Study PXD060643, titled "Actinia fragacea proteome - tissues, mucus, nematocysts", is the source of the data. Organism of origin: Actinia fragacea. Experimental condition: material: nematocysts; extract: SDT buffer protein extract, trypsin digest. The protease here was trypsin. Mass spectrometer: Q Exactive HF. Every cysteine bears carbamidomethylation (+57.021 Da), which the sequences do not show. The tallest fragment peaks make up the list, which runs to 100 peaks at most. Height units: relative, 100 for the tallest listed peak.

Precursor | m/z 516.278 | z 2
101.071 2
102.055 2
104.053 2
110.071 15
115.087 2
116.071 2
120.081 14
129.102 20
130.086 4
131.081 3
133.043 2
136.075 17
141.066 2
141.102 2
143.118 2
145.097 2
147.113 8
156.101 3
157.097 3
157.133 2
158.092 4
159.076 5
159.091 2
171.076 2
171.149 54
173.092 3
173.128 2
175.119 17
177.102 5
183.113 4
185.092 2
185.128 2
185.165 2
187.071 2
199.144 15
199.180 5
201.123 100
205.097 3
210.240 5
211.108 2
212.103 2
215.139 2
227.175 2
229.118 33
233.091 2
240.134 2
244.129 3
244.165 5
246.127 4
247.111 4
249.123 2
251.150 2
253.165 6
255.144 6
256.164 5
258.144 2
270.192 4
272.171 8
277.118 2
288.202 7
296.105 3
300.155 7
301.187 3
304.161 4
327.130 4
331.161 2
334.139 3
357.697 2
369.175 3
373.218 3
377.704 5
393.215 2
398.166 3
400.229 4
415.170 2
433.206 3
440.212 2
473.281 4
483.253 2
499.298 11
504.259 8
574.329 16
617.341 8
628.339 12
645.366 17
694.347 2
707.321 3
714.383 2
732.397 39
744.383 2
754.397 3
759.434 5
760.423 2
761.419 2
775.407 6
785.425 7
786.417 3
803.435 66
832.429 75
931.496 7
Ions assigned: 175.119 -> y1 | 288.202 -> y2 | 473.281 -> y4 | 574.329 -> y5 | 645.366 -> y6 | 732.397 -> y7 | 803.435 -> y8 | 229.118 -> b2 | 300.155 -> b3 | 158.092 -> y1-NH3 | 270.192 -> y2-H2O | 628.339 -> y6-NH3 | 714.383 -> y7-H2O | 357.697 -> y7-H2O++ | 785.425 -> y8-H2O | 393.215 -> y8-H2O++ | 211.108 -> b2-H2O | 369.175 -> b4-H2O | 440.212 -> b5-H2O | 201.123 -> a2 | 131.081 -> internal-AS-CO | 141.066 -> internal-AS-H2O | 145.097 -> internal-AT-CO | 157.133 -> internal-IA-CO | 159.076 -> internal-AS | 173.092 -> internal-AT | 185.128 -> internal-IA | 331.161 -> internal-ASAT
Sequence: DIASATNALR
P(correct): 99%
Bond coverage: 7 of 9
Precursor neutral mass: 1030.541 Da
Order not fixed by the main ion series: D1-I2, N7-A8